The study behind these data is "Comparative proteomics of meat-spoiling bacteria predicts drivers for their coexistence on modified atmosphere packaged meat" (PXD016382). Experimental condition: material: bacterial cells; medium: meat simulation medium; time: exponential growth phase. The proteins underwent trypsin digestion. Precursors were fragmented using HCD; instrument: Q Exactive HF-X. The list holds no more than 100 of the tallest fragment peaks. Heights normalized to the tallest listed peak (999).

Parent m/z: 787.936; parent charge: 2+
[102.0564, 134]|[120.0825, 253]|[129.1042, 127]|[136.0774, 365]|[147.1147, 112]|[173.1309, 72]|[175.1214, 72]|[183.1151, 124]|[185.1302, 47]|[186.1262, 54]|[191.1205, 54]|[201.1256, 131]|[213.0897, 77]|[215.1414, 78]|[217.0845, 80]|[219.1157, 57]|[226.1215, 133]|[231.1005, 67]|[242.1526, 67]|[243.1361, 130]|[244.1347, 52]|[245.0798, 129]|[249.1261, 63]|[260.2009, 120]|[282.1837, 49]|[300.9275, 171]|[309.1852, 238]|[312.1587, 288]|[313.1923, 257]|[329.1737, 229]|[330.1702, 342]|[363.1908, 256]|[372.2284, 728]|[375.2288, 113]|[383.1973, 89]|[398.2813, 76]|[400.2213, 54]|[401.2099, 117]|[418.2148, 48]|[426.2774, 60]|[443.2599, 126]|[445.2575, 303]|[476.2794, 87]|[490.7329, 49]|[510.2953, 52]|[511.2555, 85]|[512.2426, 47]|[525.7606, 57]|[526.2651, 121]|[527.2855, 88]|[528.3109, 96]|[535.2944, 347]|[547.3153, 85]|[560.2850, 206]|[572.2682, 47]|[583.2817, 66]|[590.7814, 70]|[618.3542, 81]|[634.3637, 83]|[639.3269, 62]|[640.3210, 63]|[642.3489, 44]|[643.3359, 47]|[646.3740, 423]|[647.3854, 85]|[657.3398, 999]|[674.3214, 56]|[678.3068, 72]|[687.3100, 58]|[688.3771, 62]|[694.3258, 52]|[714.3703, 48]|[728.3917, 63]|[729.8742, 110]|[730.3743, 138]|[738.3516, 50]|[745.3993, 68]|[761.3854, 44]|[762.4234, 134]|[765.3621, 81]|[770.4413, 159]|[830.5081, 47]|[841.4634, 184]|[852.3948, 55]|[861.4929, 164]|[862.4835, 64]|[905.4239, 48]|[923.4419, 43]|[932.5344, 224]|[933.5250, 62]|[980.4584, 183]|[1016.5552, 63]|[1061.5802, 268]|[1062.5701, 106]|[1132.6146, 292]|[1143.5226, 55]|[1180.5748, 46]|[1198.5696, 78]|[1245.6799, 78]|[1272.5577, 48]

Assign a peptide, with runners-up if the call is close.
LSELAEAVQVYPQK [0.99]

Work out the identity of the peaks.
| m/z | ion |
|---|---|
| 102.0564 | imm E |
| 129.1042 | y1-H2O |
| 136.0774 | imm Y |
| 147.1147 | y1 |
| 173.1309 | a2 |
| 183.1151 | b2-H2O |
| 201.1256 | b2 |
| 312.1587 | b3-H2O |
| 330.1702 | b3 |
| 372.2284 | y3 |
| 401.2099 | internal SELA |
| 443.2599 | b4 |
| 535.2944 | y4 |
| 634.3637 | y5 |
| 643.3359 | b6 |
| 714.3703 | b7 |
| 745.3993 | y6-NH3 |
| 762.4234 | y6 |
| 861.4929 | y7 |
| 932.5344 | y8 |
| 1061.5802 | y9 |
| 1132.6146 | y10 |
Likely interfering peptide: GALHDEAASAGYETFAIPDGVGGR, charge 3, m/z 787.72; its peaks: y1 175.1214, b3 242.1526, y5 445.2575, y6 560.2850, y7 657.3398, b7 694.3258, b8 765.3621, y9 841.4634, b9 852.3948, b11 980.4584, b12 1143.5226, b13 1272.5577